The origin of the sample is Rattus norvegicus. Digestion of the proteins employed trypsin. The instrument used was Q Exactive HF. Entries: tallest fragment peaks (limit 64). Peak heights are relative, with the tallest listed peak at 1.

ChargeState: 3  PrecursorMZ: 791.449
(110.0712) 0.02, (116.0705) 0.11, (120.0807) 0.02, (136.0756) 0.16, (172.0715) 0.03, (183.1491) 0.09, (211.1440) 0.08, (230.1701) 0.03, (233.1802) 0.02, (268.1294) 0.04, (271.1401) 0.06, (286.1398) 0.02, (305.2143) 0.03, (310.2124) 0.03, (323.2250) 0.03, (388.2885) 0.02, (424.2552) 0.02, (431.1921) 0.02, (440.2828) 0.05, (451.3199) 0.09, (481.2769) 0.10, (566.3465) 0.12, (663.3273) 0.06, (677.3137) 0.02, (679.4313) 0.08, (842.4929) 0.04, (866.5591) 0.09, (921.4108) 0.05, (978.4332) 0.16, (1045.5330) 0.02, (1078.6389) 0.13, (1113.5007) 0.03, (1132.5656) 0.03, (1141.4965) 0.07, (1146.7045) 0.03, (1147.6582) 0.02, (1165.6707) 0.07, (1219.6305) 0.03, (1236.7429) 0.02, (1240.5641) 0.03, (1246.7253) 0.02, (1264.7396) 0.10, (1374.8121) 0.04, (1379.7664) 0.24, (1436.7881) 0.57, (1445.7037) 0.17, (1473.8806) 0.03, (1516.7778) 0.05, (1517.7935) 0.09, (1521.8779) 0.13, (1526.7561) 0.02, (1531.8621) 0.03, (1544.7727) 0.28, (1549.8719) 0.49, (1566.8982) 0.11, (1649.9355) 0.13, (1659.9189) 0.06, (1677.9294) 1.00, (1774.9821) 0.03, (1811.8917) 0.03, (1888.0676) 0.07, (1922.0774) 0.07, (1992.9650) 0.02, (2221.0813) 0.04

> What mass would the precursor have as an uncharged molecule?
The expression (m/z − 1.00728) × 3 evaluates to 2371.325 Da.

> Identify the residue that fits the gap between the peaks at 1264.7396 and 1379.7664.
Peak-to-peak difference 115.0268; matches aspartate (D), residue mass 115.0269.

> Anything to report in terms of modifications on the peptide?
Yes, the peptide is modified: a TMTpro tag on the N-terminus and a TMTpro tag on K2.

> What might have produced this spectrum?
* [TMTpro]-EK[TMTpro]PDSVDGLQPLVNGVP: 0.99

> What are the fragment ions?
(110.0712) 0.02 ?, (116.0705) 0.11 y1, (120.0807) 0.02 ?, (136.0756) 0.16 ?, (172.0715) 0.03 NG internal, (183.1491) 0.09 PL-CO internal, (211.1440) 0.08 PL internal, (230.1701) 0.03 ?, (233.1802) 0.02 ?, (268.1294) 0.04 ?, (271.1401) 0.06 VNG internal, (286.1398) 0.02 DGL internal, (305.2143) 0.03 tag ion, (310.2124) 0.03 PLV internal, (323.2250) 0.03 ?, (388.2885) 0.02 ?, (424.2552) 0.02 PLVN internal, (431.1921) 0.02 ?, (440.2828) 0.05 ?, (451.3199) 0.09 ?, (481.2769) 0.10 PLVNG internal, (566.3465) 0.12 ?, (663.3273) 0.06 ?, (677.3137) 0.02 ?, (679.4313) 0.08 ?, (842.4929) 0.04 ?, (866.5591) 0.09 b2, (921.4108) 0.05 ?, (978.4332) 0.16 ?, (1045.5330) 0.02 ?, (1078.6389) 0.13 b4, (1113.5007) 0.03 ?, (1132.5656) 0.03 ?, (1141.4965) 0.07 ?, (1146.7045) 0.03 ?, (1147.6582) 0.02 b5-H2O, (1165.6707) 0.07 b5, (1219.6305) 0.03 ?, (1236.7429) 0.02 a6, (1240.5641) 0.03 ?, (1246.7253) 0.02 b6-H2O, (1264.7396) 0.10 b6, (1374.8121) 0.04 ?, (1379.7664) 0.24 b7, (1436.7881) 0.57 b8, (1445.7037) 0.17 ?, (1473.8806) 0.03 ?, (1516.7778) 0.05 ?, (1517.7935) 0.09 ?, (1521.8779) 0.13 a9, (1526.7561) 0.02 ?, (1531.8621) 0.03 b9-H2O, (1544.7727) 0.28 ?, (1549.8719) 0.49 b9, (1566.8982) 0.11 ?, (1649.9355) 0.13 a10, (1659.9189) 0.06 b10-H2O, (1677.9294) 1.00 b10, (1774.9821) 0.03 b11, (1811.8917) 0.03 ?, (1888.0676) 0.07 b12, (1922.0774) 0.07 ?, (1992.9650) 0.02 ?, (2221.0813) 0.04 ?